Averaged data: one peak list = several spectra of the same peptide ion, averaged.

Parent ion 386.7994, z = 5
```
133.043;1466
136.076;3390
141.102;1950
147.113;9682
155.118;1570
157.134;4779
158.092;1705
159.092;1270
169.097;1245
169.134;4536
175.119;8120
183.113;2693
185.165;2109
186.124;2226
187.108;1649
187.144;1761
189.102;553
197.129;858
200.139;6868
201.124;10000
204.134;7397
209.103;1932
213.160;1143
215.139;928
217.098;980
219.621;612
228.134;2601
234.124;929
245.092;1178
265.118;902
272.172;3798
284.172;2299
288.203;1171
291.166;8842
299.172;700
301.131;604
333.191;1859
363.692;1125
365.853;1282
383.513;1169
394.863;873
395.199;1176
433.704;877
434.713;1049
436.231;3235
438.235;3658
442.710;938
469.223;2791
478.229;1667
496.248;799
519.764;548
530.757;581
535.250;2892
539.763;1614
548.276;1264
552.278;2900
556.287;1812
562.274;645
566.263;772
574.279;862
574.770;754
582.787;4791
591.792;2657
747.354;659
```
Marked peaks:
| m/z | ion |
|---|---|
| 147.113 | y1 |
| 204.134 | y2 |
| 291.166 | y3 |
| 438.235 | y4 |
| 219.621 | y4^2 |
| 552.278 | y5 |
| 228.134 | b2 |
| 299.172 | b3 |
| 436.231 | b4 |
| 519.764 | b10^2 |
| 548.276 | b11^2 |
| 365.853 | b11^3 |
| 591.792 | b12^2 |
| 394.863 | b12^3 |
| 186.124 | y2-H2O |
| 187.108 | y2-NH3 |
| 535.250 | y5-NH3 |
| 539.763 | b11-NH3^2 |
| 582.787 | b12-H2O^2 |
| 200.139 | a2 |
| 169.134 | int(PV-CO) |
| 187.144 | int(LT-CO) |
| 197.129 | int(PV) |
| 209.103 | int(AH) |
| 215.139 | int(LT) |
| 395.199 | b12^3 iso1 |
Possible sequences:
1. NLAHGGHLTHGSPVNFSGK [99%]
Theoretical neutral mass: 1928.9605 Da
Intensity explained: 52%
Protein: Serine hydroxymethyltransferase (glyA, P0A825)
Order not shown by the fragments: N1-L2, G5-H10, P13-V14

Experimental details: The origin of the sample is Escherichia coli. The fragmentation method was HCD.